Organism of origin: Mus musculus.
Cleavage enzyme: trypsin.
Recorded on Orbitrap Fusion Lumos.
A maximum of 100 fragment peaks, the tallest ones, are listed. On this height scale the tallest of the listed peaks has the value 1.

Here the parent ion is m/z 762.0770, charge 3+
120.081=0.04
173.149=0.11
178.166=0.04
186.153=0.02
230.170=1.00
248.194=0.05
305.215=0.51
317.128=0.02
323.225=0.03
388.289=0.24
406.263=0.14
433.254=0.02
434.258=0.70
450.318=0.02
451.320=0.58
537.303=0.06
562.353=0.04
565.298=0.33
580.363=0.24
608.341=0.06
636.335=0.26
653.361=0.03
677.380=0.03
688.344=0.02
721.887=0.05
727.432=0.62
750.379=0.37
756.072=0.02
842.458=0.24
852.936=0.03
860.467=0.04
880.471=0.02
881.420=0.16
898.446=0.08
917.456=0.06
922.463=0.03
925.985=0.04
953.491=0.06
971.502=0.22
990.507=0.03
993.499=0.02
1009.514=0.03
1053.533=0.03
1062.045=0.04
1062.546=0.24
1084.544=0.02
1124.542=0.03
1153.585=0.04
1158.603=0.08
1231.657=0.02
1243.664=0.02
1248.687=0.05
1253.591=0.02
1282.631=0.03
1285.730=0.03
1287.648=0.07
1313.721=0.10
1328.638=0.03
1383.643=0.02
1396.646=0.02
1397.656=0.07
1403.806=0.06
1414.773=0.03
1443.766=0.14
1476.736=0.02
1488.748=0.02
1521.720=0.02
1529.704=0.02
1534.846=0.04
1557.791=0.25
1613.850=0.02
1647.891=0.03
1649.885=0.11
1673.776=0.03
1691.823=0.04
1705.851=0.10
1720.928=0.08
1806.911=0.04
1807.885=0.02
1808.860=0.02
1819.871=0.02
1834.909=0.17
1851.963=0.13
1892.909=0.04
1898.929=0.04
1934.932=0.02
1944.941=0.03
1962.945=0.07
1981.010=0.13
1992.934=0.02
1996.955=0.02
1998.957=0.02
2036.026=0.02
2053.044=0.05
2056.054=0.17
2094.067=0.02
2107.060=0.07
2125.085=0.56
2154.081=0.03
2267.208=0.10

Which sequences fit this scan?
[TMTpro]-EMANMK[TMTpro]EDFEK[TMTpro], confident, 99%

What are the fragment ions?
451.320 y1+; 580.363 y2+; 727.432 y3+; 842.458 y4+; 971.502 y5+; 1403.806 y6+; 1534.846 y7+; 860.467 y9++; 925.985 y10++; 434.258 b1+; 565.298 b2+; 636.335 b3+; 750.379 b4+; 881.420 b5+; 1313.721 b6+; 721.887 b7++; 1557.791 b8+; 852.936 b9++; 917.456 b10++; 562.353 y2-H2O+; 953.491 y5-H2O+; 406.263 a1+; 537.303 a2+; 608.341 a3+; 1285.730 a6+; 756.072 precursor-H2O+++; 317.128 int MAN; 677.380 int K[TMTpro]ED; 120.081 Imm-F; 305.215 cleaved tag

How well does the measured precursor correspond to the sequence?
The expected m/z is 762.0760, making the error +1.4 ppm.